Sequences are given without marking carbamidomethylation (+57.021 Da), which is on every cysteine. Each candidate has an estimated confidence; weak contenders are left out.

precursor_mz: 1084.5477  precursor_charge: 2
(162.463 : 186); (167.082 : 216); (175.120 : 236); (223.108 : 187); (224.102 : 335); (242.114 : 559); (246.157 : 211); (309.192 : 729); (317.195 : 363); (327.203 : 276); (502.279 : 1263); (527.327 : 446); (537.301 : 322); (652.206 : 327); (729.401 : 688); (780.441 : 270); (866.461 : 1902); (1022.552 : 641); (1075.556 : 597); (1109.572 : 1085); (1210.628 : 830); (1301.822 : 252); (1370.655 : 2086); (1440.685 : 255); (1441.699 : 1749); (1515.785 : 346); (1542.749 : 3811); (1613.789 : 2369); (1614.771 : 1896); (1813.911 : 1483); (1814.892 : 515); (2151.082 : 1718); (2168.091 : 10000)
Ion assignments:
ion	m/z
y1	175.120
y2	246.157
y3	317.195
y5	502.279
y7	729.401
y8	866.461
y10	1022.552
y11	1109.572
y12	1210.628
y13	1370.655
y14	1441.699
y15	1542.749
y16	1613.789
y18	1813.911
b3	242.114
b3-H2O	224.102
b6-H2O	537.301
precursor-H2O++	1075.556
precursor	2168.091
Top candidate: GPSISIATACTSGVHNIGQAAR
Assignment confidence: 99%
Modified residues: only the fixed ones
Formula: C89H150N30O31S
Error: +0.2 ppm
Explained intensity: 80%
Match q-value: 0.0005
Measured neutral mass: 2167.081 Da

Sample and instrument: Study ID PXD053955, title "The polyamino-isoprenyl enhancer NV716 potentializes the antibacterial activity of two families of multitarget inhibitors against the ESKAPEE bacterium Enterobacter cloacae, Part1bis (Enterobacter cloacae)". The sample is from Enterobacter cloacae. Experimental condition: strain: ATCC 23355; material: cell lysate; extract: streptavidin enrichment of click-labelled proteins. The proteins underwent trypsin digestion. Tandem mass spectra were obtained on Q Exactive Plus. Peaks come from MaxQuant's processed lists, in which most multiply charged fragments are given as 1+.